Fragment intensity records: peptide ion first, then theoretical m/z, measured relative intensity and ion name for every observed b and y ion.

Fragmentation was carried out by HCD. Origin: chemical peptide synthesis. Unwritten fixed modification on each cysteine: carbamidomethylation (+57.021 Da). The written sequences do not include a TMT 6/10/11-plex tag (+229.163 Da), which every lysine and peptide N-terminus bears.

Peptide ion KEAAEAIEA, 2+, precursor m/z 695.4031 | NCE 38
• 219.098|200 y2
• 429.776|800 b4^2
• 494.297|7202 b5^2
• 529.816|10000 b6^2
• 586.358|2700 b7^2
• 587.428|200 b1
• 650.879|1801 b8^2
• 716.471|200 b2
• 787.508|200 b3
• 858.545|200 b4
• 987.588|600 b5
• 1058.625|800 b6
• 1171.709|100 b7

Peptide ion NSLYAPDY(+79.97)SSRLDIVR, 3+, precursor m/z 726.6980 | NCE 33
• 175.119|8398 y1
• 274.187|1100 y2
• 344.213|1801 b1
• 387.271|8701 y3
• 429.761|1000 y7^2
• 431.245|1899 b2
• 502.298|1000 y4
• 544.329|4900 b3
• 594.792|10000 y9^2
• 615.382|1100 y5
• 700.832|4299 y11^2
• 707.393|6802 b4
• 736.351|2200 y12^2
• 778.430|6099 b5
• 782.356|1700 b11^2
• 817.882|1300 y13^2
• 896.411|9600 b13^2
• 952.953|1801 b14^2
• 990.509|3301 b7
• 1002.487|4800 b15^2
• 1400.657|1000 y11

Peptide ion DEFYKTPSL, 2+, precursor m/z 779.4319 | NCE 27
• 219.134|200 y2
• 316.187|2000 y3
• 345.197|2600 b1
• 417.234|600 y4
• 474.240|2300 b2
• 571.318|2700 b5^2
• 621.308|1200 b3
• 621.842|10000 b6^2
• 670.369|200 b7^2
• 713.885|3201 b8^2
• 774.492|1000 y5
• 784.371|800 b4
• 937.556|700 y6
• 1084.624|800 y7
• 1141.629|300 b5
• 1213.667|500 y8
• 1242.677|500 b6

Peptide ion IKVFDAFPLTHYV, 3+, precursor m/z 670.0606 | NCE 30
• 281.150|1600 y2
• 343.254|400 b1
• 400.294|300 b3^2
• 418.208|2200 y3
• 473.828|300 b4^2
• 519.256|600 y4
• 531.342|3701 b5^2
• 566.860|2100 b6^2
• 640.394|10000 b7^2
• 688.921|1500 b8^2
• 729.393|500 y6
• 745.463|6099 b9^2
• 795.987|8398 b10^2
• 864.516|500 b11^2
• 947.499|400 y8
• 1279.781|900 b7

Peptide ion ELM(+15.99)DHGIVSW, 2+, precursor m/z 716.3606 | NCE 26
• 205.097|700 y1
• 292.129|1300 y2
• 359.213|200 b1
• 391.198|400 y3
• 436.213|1100 b5^2
• 464.723|6802 b6^2
• 472.297|100 b2
• 521.265|8799 b7^2
• 561.303|200 y5
• 570.800|10000 b8^2
• 614.316|3301 b9^2
• 619.332|200 b3
• 698.362|500 y6
• 734.359|900 b4
• 871.418|1400 b5
• 928.440|400 b6
• 1041.524|800 b7
• 1140.592|300 b8

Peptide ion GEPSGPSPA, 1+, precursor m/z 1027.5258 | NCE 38
• 187.108|4299 y2
• 274.140|600 y3
• 287.192|2100 b1
• 371.193|600 y4
• 416.234|10000 b2
• 428.214|800 y5
• 513.287|2000 b3
• 515.246|300 y6
• 600.319|2800 b4
• 612.299|2200 y7
• 657.341|3601 b5
• 754.393|400 b6
• 841.425|1899 b7

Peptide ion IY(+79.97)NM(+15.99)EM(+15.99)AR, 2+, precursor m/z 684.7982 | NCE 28
• 175.119|10000 y1
• 246.156|5400 y2
• 343.254|7598 b1
• 393.191|6499 y3
• 522.234|1801 y4
• 586.284|1899 b2
• 669.269|1100 y5
• 700.327|2700 b3
• 847.362|1000 b4
• 976.405|2400 b5
• 1026.342|1200 y7
• 1123.440|900 b6
• 1194.477|1400 b7